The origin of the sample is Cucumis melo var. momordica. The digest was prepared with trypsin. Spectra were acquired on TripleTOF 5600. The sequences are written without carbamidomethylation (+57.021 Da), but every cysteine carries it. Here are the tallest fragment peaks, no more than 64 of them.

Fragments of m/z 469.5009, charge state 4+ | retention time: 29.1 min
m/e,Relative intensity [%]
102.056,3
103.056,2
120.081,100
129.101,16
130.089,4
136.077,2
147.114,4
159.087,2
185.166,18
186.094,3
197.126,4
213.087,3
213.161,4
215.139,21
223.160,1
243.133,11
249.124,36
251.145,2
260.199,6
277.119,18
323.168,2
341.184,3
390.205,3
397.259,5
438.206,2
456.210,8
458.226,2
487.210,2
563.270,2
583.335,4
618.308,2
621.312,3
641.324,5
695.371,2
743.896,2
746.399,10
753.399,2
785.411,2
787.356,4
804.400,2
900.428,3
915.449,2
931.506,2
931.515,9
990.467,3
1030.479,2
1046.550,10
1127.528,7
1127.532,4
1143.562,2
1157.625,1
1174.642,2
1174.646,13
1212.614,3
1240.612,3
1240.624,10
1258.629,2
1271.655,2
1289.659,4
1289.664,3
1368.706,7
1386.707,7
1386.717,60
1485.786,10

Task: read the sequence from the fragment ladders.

For precursor m/z 469.5009 and charge 4+: neutral mass 1873.974 Da.

y series from the C-terminal end, starting value H2O + H+ (19.018):
y1 147.114: +128.096 = K
y2 260.199: +113.085 = L/I
y3 397.259: +137.060 = H
y4 583.335: +186.076 = W
y5 746.399: +163.064 = Y
y7 931.515: +185.116 = possibly G + K (order not shown)
y8 1046.550: +115.035 = D
y9 1174.642: +128.092 = K
y10 1289.664: +115.022 = D
y11 1386.717: +97.053 = P
y12 1485.786: +99.069 = V
Last y -> MH+ (whole peptide): 389.20 = an unread stretch

Beginning at a proton (1.007), read the b ions from the N-terminus:
b2 277.119: +276.112 = possibly E + F (order not shown)
b3 390.205: +113.086 = L/I

Reading, N- to C-terminus: {276.112}LVPDKD{185.116}YWHLK (unresolved stretches are given as masses). Read L as L or I.

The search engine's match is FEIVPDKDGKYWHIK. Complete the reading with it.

Gap 276.112 -> FE (276.111)
Gap 185.116 -> GK (185.116)
Its calculated mass is 1873.973 Da, and the precursor gives 1873.974.

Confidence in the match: near certain
Assignments: 147.114: y1 | 260.199: y2 | 397.259: y3 | 583.335: y4 | 746.399: y5 | 931.515: y7 | 1046.550: y8 | 1174.642: y9 | 1289.664: y10 | 1386.717: y11 | 1485.786: y12 | 277.119: b2 | 390.205: b3 | 129.101: y1-H2O | 1157.625: y9-NH3 | 1271.655: y10-H2O | 1368.706: y11-H2O | 249.124: a2 | 185.166: int(IV-CO) | 213.087: int(PD) | 213.161: int(IV) | 215.139: int(EI-CO) | 243.133: int(EI) | 341.184: int(PDK) | 456.210: int(PDKD) | 487.210: int(YWH) | 641.324: int(PDKDGK) | 102.056: imm E | 120.081: imm F | 136.077: imm Y